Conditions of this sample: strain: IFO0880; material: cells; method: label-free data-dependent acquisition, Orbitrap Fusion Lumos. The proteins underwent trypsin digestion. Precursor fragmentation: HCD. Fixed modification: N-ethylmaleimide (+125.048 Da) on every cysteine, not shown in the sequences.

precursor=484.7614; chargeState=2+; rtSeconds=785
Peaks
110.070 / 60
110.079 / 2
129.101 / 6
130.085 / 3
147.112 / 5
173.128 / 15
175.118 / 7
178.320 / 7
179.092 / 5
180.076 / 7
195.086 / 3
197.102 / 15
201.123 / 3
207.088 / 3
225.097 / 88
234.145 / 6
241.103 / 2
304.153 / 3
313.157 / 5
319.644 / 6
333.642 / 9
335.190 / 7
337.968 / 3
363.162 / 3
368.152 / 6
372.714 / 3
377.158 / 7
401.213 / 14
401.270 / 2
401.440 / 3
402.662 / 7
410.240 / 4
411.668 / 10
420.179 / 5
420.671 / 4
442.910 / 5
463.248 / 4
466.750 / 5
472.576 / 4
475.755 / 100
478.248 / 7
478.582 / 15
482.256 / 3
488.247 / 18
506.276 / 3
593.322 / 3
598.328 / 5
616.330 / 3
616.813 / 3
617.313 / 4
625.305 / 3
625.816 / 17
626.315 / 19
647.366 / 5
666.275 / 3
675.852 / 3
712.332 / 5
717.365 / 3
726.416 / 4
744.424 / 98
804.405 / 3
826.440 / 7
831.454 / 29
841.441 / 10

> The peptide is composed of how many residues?
Number of residues: 9.

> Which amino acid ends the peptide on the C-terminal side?
It is lysine (K).

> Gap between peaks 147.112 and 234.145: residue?
Spacing 87.033 -> serine (S), residue mass 87.032.

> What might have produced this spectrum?
HSPALQTSK (near certain, 99%)

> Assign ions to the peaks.
m/z 475.755: prec-H2O^2+
m/z 744.424: y(7)
m/z 225.097: b(2)
m/z 110.070: imm(H)
m/z 831.454: y(8)
m/z 197.102: a(2)
m/z 335.190: y(3)
m/z 129.101: y(1)-H2O
m/z 234.145: y(2)
m/z 147.112: y(1)
m/z 647.366: y(6)
m/z 726.416: y(7)-H2O
m/z 410.240: internal PALQ
m/z 463.248: y(4)
m/z 372.714: y(7)^2+
m/z 717.365: b(7)-H2O
m/z 207.088: b(2)-H2O
m/z 130.085: y(1)-NH3

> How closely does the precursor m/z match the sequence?
The theoretical value, m/z 484.7616, yields a relative error of -0.5 ppm.